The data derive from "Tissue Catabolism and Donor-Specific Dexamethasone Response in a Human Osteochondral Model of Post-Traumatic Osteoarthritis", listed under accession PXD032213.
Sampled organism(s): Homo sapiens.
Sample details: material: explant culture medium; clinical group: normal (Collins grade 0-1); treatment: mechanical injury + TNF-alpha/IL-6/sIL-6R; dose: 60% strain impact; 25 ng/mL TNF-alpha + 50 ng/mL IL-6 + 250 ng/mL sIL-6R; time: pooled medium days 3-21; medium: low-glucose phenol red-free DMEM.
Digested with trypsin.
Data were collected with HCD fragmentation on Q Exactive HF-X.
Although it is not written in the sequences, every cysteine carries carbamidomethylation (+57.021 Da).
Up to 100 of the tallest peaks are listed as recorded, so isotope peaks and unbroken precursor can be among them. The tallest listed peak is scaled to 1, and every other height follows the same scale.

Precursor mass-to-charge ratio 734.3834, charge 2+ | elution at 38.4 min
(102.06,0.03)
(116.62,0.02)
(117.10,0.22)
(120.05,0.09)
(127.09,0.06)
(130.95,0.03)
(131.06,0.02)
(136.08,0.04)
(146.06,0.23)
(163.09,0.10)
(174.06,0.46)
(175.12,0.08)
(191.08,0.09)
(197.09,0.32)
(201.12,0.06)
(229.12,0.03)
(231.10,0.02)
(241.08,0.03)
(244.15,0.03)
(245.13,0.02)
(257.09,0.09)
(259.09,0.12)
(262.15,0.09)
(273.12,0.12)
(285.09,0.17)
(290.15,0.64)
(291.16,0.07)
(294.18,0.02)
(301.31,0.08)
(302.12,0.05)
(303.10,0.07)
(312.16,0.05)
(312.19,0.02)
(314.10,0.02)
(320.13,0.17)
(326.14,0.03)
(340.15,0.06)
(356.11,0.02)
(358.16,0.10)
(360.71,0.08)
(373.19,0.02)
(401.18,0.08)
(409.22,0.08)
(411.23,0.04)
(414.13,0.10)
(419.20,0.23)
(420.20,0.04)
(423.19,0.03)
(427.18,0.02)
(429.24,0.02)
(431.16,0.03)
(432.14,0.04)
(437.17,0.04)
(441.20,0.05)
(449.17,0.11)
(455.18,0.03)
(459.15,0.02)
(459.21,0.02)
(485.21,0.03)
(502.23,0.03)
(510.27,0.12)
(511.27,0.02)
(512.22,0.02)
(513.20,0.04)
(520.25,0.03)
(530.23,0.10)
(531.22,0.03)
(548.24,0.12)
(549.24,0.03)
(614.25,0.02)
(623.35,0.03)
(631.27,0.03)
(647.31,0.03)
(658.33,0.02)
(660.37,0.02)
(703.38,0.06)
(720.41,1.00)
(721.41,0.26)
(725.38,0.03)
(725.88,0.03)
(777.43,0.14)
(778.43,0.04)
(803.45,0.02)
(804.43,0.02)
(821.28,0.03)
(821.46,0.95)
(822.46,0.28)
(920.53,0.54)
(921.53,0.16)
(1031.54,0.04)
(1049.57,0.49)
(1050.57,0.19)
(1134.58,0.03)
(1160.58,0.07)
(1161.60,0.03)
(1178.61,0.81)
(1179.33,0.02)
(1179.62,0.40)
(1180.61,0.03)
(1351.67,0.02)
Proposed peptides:
- VW[Trp->Kynurenin]EEVTPLTFSR (confidence 0.90)
PTMs: oxidation to kynurenine on W2
Monoisotopic mass: 1466.7405 Da
Matched intensity: 70%
Bonds covered: 10 of 11
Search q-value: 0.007
Stretches of unproven order: V1-W2
Fragment matches:
102.06: imm E
175.12: y1
201.12: internal VT
229.12: internal EV
231.10: internal EE-CO
241.08: internal EE-H2O
245.13: y2-NH3
259.09: internal EE
262.15: y2
290.15: b2
291.16: b2 13C
294.18: internal TPL-H2O
302.12: internal W[Trp->Kynurenin]E-H2O
312.19: internal TPL
320.13: internal W[Trp->Kynurenin]E
340.15: internal EEV-H2O
358.16: internal EEV
360.71: y6++
401.18: b3-H2O
409.22: y3
411.23: y7++
419.20: b3
420.20: b3 13C
431.16: internal W[Trp->Kynurenin]EE-H2O
449.17: internal W[Trp->Kynurenin]EE
459.21: internal EEVT
510.27: y4
511.27: y4 13C
520.25: a4
530.23: b4-H2O
548.24: b4
549.24: b4 13C
623.35: y5
647.31: b5
703.38: y6-NH3
720.41: y6
721.41: y6 13C
725.38: precursor-H2O++
725.88: precursor-H2O++ 13C
803.45: y7-H2O
804.43: y7-NH3
821.46: y7
822.46: y7 13C
920.53: y8
921.53: y8 13C
1049.57: y9
1050.57: y9 13C
1178.61: y10
1179.62: y10 13C
1351.67: y11-NH3